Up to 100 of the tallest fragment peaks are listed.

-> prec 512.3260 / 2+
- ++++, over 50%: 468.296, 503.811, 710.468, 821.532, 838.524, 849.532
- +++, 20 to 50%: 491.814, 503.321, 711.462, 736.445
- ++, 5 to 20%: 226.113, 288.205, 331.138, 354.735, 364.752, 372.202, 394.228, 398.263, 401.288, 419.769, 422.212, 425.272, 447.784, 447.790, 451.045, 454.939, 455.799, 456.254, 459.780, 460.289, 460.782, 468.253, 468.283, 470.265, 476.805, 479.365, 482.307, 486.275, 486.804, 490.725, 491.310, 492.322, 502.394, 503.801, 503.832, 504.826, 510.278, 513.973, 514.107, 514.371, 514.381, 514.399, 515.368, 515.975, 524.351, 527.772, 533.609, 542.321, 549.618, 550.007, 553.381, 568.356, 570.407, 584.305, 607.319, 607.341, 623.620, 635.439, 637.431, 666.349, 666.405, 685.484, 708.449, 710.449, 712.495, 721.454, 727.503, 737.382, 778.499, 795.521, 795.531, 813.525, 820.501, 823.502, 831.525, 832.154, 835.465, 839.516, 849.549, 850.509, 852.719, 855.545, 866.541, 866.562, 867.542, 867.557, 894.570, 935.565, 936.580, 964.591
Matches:
1. APQGRLLIR (99%)
Modifications: none
Molecular formula: C45H82N16O11
Error: +2.5 ppm
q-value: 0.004
Protein: Dihydropyrimidinase (Dpys, Q9EQF5)
Organism: Mus musculus
Precursor neutral mass: 1022.637 Da
What each peak is: y2+ at 288.205, y3+ at 401.288, y4+ at 514.371, y6+ at 727.503, y7+ at 855.545, y8++ at 476.805, b5+ at 510.278, b7+ at 736.445, b8+ at 849.532, b8++ at 425.272, y6-NH3+ at 710.468, y7-NH3+ at 838.524, y7-NH3++ at 419.769, y8-NH3+ at 935.565, y8-NH3++ at 468.296, b8-H2O+ at 831.525, a7+ at 708.449, a8+ at 821.532, p-H2O++ at 503.321, p-NH3++ at 503.811

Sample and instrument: Organism: Mus musculus. Conditions of this sample: material: liver; extract: endogenous peptide extract. No protease step here; the peptides were measured undigested. The data come from timsTOF HT.